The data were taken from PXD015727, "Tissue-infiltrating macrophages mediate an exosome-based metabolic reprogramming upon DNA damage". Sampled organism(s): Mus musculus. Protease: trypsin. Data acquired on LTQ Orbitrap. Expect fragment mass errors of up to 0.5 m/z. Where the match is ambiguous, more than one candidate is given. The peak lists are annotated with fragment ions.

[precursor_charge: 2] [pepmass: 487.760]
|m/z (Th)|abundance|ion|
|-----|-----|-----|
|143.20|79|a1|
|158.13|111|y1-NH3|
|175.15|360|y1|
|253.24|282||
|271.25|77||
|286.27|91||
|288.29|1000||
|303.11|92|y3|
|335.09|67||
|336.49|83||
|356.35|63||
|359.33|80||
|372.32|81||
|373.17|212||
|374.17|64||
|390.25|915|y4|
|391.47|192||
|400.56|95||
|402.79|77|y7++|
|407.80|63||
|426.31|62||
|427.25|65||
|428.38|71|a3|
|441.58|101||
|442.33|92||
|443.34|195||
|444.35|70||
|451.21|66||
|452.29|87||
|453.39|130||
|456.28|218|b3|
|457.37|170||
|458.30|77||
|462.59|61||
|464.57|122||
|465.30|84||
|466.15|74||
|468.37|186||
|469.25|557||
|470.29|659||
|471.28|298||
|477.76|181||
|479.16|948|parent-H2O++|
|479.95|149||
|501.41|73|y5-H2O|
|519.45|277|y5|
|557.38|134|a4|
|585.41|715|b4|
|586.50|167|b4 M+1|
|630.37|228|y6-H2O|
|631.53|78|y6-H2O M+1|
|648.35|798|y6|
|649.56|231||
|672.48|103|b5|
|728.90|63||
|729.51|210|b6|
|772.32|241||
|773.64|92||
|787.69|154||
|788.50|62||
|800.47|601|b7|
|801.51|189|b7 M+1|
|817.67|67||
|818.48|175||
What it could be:
- [+57.0215]-IREESGAR - 90%
Modifications: carbamidomethylation on the N-terminus
Formula: C38H67N15O15
Matched intensity: 48%
Cleavages seen: 7 of 7
Taxon: Mus musculus
Precursor neutral mass: 973.505 Da
Residues whose order the peaks leave open: none